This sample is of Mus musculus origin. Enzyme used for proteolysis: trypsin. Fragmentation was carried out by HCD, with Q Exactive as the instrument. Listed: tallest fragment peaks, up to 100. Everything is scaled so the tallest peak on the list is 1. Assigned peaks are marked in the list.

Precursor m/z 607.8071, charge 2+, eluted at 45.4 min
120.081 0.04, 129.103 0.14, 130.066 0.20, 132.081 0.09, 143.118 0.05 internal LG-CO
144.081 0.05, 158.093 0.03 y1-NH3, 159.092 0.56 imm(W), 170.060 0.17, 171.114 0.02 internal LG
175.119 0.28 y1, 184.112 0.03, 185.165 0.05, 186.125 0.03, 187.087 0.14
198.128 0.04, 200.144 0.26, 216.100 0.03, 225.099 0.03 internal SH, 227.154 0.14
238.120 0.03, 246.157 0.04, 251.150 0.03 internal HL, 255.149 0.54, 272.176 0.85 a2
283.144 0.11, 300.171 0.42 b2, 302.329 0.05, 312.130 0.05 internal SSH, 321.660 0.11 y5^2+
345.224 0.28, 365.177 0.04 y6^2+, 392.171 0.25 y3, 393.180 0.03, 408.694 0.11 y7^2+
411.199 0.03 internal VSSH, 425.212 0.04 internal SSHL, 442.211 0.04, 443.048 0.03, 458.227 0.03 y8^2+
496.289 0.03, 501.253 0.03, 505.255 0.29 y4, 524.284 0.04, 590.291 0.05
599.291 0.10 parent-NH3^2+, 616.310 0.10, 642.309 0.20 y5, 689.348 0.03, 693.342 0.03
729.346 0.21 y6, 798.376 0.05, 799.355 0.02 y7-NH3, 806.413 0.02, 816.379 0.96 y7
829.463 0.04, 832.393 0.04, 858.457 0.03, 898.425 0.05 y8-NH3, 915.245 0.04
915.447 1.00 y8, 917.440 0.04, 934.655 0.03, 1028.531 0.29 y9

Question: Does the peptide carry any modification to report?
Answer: Yes, it bears carbamidomethylation on C9.

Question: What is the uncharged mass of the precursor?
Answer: The value is 1213.600 Da, the product of (m/z − 1.00728) and 2.

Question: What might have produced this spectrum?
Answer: WLVSSHLGC(cam)R
How sure: 0.99

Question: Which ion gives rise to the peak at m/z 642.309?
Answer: Peak at m/z 642.309, assigned y5: the last 5 residues (HLGCR), charge 1+.

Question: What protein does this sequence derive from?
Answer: Mucin-2 (Fcgbpl1, E9PVG8), residues 616 to 625.

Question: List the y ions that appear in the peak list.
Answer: y1, y3, y4, y5, y6, y7, y8 and y9.